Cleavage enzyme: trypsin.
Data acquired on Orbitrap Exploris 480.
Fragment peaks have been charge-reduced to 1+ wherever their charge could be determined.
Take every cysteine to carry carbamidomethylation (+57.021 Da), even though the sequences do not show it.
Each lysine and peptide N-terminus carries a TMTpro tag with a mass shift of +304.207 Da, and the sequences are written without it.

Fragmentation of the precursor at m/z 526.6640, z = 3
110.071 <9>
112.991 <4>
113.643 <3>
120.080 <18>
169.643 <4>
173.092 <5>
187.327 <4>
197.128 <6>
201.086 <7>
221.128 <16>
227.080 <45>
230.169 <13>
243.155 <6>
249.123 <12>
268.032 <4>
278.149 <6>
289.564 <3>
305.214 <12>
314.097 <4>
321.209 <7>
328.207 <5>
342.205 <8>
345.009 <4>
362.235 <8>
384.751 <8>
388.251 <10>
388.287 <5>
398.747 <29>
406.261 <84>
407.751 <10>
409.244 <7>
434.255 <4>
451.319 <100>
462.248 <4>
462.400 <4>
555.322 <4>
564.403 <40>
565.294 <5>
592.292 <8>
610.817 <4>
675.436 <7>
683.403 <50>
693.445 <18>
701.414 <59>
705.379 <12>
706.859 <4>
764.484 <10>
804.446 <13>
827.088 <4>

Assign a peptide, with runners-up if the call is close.
TPPTLAELK [firm, 99%]

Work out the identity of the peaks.
internal AE-CO at 173.092, internal AE at 201.086, cleaved tag at 305.214, b(1) at 406.261, internal PPTL at 409.244, y(1) at 451.319, y(2) at 564.403, y(3)-H2O at 675.436, b(4)-H2O at 683.403, y(3) at 693.445, b(4) at 701.414, y(4) at 764.484

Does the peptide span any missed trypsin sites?
No.

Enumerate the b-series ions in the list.
b1 and b4.

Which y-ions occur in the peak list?
y1, y2, y3 and y4.

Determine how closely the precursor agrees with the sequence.
theoretical_mz=526.6635; error=+1.0 ppm.